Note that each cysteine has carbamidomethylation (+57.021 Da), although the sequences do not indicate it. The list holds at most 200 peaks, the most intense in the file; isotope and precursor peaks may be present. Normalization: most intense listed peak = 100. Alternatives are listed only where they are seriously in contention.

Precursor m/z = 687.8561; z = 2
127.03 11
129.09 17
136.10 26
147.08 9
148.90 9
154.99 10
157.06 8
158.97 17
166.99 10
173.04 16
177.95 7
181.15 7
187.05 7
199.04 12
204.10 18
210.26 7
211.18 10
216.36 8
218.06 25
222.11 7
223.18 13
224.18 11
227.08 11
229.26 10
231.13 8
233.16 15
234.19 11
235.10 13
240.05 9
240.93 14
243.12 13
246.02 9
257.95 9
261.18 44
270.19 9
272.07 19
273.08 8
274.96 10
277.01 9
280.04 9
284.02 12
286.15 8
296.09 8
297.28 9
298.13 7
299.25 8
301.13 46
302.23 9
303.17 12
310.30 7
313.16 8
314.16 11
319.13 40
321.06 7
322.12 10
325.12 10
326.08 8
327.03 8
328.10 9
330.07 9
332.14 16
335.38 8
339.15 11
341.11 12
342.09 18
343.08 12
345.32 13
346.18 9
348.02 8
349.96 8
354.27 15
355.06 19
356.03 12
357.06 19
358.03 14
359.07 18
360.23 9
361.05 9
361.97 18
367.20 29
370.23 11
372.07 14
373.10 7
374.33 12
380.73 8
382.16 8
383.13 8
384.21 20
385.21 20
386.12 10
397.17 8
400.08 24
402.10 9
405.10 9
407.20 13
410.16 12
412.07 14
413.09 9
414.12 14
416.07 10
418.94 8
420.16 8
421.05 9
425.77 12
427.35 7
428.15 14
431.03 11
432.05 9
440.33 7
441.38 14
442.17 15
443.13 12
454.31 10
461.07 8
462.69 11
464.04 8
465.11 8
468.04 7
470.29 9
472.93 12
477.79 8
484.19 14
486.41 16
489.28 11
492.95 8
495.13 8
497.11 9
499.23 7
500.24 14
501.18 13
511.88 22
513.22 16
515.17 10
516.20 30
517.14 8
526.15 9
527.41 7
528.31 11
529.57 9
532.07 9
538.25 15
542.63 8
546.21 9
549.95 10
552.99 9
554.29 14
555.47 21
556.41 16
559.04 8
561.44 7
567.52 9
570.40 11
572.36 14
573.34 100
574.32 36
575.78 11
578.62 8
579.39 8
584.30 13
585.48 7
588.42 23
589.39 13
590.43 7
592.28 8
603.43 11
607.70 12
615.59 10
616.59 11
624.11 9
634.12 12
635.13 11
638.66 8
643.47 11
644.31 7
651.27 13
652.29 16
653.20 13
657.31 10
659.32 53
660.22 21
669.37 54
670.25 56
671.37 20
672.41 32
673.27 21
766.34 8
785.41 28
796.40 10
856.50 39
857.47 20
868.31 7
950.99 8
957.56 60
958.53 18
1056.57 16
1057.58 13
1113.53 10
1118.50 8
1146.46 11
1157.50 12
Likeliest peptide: CGTVTALVGPSGAGK (very high, 98%)
Modifications: only the fixed ones; Chemical formula: C57H99N17O20S; Calculated monoisotopic mass: 1373.6973 Da; Matched intensity: 22%; Bond coverage: 11 of 14; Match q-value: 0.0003; Source protein: ABC transmembrane type-1 domain-containing protein (A0A3Q7FHS2); Taxon: Solanum lycopersicum; Order not shown by the fragments: C1-G2, P10-S11, G12-A13
Ions assigned: 147.08 -> y1, 204.10 -> y2, 332.14 -> y4, 516.20 -> y6, 573.34 -> y7, 672.41 -> y8, 785.41 -> y9, 856.50 -> y10, 957.56 -> y11, 1056.57 -> y12, 218.06 -> b2, 319.13 -> b3, 129.09 -> y1-H2O, 187.05 -> y2-NH3, 314.16 -> y4-H2O, 499.23 -> y6-NH3, 301.13 -> b3-H2O, 517.14 -> y6 isotope, 574.32 -> y7 isotope, 857.47 -> y10 isotope, 958.53 -> y11 isotope, 1057.58 -> y12 isotope

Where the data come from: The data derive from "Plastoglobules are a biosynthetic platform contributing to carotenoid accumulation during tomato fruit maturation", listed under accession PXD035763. Organism of origin: Solanum lycopersicum. Experimental condition: strain: Micro-Tom; material: fruit plastoglobules. enzyme=trypsin. Note that the instrument was Orbitrap Exploris 480. Expect fragment mass errors of up to 0.5 m/z.